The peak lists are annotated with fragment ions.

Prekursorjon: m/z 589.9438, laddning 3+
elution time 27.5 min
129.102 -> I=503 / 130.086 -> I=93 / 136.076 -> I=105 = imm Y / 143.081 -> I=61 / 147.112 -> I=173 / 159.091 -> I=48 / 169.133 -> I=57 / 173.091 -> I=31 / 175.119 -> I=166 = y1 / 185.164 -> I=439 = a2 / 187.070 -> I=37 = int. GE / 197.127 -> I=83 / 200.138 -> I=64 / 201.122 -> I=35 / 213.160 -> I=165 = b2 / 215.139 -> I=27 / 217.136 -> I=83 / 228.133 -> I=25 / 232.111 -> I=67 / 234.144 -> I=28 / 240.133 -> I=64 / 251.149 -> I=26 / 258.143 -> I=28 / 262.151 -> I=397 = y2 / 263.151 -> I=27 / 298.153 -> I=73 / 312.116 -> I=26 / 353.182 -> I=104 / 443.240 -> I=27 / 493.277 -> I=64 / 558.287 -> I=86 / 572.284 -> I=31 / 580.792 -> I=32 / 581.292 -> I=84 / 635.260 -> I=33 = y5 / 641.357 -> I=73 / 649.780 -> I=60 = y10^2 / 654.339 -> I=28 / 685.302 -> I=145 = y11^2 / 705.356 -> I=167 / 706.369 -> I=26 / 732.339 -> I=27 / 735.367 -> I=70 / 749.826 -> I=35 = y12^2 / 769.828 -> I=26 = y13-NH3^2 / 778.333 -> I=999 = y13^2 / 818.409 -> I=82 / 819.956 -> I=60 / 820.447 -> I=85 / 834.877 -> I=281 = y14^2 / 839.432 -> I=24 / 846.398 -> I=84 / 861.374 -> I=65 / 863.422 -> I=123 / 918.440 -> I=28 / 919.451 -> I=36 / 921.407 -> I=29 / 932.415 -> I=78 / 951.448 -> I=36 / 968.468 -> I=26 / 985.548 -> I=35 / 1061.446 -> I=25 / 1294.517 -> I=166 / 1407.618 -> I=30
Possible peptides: {"VLGEAYTRQDEEDSR": "very strong"}
Modifications: none
Molecular formula: C72H114N22O30
Backbone bonds with an ion: 8 of 14
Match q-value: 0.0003
Protein: Tr-type G domain-containing protein (A0A7M7Q893)
Location: 517-531
Taxon: Nasonia vitripennis

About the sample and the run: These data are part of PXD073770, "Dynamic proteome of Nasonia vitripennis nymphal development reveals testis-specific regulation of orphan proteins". The sample originates from Nasonia vitripennis. Proteins were cut into peptides with trypsin. Tandem mass spectra were obtained on Q Exactive HF.